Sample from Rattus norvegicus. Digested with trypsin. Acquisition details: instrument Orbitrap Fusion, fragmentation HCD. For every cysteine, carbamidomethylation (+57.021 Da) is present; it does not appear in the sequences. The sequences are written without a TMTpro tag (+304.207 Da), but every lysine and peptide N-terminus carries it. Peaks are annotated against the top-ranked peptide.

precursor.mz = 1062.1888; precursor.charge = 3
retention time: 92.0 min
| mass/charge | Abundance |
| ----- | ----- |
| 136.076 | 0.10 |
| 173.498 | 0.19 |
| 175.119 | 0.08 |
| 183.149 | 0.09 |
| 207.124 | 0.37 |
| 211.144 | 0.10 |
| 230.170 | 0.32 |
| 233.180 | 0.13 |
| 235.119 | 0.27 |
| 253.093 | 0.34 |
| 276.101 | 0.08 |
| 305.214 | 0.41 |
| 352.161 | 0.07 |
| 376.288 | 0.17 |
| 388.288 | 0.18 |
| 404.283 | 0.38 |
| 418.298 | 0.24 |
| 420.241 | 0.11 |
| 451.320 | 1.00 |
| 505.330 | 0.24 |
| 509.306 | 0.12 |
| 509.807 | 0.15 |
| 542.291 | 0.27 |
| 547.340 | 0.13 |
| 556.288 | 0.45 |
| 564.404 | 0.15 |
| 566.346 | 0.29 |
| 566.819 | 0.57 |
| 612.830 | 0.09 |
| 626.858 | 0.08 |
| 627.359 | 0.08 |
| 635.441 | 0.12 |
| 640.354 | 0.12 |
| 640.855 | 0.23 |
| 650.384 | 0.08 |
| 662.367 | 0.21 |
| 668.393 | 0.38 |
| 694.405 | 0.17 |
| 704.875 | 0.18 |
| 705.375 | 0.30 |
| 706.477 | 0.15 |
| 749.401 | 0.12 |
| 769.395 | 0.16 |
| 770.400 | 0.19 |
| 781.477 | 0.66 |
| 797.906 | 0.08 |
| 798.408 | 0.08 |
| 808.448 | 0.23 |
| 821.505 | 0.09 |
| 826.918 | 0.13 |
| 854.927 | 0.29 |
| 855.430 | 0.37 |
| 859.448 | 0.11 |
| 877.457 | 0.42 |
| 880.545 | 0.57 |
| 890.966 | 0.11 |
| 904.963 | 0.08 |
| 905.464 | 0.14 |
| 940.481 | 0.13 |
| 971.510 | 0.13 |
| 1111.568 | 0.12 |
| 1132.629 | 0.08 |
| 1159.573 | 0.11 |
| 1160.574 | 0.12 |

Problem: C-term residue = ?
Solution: That is lysine (K).

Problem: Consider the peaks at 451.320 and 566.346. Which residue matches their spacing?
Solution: The gap is 115.026, which matches aspartate (D), residue mass 115.027.

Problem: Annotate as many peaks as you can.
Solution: y1 +K 451.320 | y2 +D 566.346 | y3 +Q 694.405 | y4 +N 808.448 | y5 +Y 971.510 | y7 +GM 1159.573 | b1 +V 404.283 | b2 +T 505.330 | b3 +Y 668.393 | b4 +L 781.477 | b5 +V 880.545 | b6++ +H 509.306 | b7 +D 1132.629 | b7++ 566.819 | b8++ +F 640.354 | b9++ +E 704.875 | b10++ +E 769.395 | b11++ +G 797.906 | b13++ +GG 854.927 | b3-H2O 650.384 | a1 376.288 | HD internal 253.093 | AM(+15.99)G internal 276.101 | VHD internal 352.161 | imm(Y) 136.076 | intact tag 305.214 | b9++ isotope 705.375 | b11++ isotope 798.408 | b13++ isotope 855.430 | y7 isotope 1160.574

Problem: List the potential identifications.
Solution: VTYLVHDFEEGGGVAM(+15.99)GMYNQDK, probability 0.95
Probable second peptide in the scan: IEDSQPHIPLIDDTDLEEDAALK, 3+, precursor 1062.56. Ions: b2 547.340 | y2 564.404 | y3 635.441 | b3 662.367 | y4 706.477 | b4 749.401 | y5 821.505 | b5 877.457 | b7 1111.568